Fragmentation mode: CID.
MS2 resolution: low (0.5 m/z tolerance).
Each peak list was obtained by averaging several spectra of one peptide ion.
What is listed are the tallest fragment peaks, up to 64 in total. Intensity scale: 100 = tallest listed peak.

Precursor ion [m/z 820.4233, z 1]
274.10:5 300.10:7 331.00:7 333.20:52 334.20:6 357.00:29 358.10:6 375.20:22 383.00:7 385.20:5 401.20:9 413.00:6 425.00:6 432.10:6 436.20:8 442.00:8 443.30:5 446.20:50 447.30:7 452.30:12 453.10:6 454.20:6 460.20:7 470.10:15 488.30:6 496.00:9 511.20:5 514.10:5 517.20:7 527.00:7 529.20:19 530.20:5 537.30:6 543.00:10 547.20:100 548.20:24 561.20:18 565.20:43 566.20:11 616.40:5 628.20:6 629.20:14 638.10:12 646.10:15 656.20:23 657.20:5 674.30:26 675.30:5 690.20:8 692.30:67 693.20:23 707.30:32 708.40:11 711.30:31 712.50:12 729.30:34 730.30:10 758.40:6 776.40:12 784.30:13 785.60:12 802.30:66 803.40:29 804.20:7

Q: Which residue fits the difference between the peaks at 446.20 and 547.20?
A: Gap of 101.00 observed, consistent with residue mass 101.05 for threonine (T).

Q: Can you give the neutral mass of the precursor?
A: Neutral mass = 1 × (m/z − 1.00728) = 819.416 Da.

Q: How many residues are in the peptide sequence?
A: It has 7 residues.

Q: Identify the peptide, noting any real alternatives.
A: IC[Carbamidomethyl]TLGEK (near certain, 99%)

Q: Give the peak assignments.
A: 333.20 -> y3, 375.20 -> b3, 446.20 -> y4, 447.30 -> y4 isotope, 529.20 -> y5-H2O, 530.20 -> y5-H2O isotope, 547.20 -> y5, 548.20 -> y5 isotope, 656.20 -> b6-H2O, 657.20 -> b6-H2O isotope, 674.30 -> b6, 675.30 -> b6 isotope, 707.30 -> y6, 708.40 -> y6 isotope, 802.30 -> parent-H2O

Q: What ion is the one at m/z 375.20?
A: The identity of the m/z 375.20 peak is b3: the first 3 residues (ICT), charge 1+.

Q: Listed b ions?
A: b3 and b6.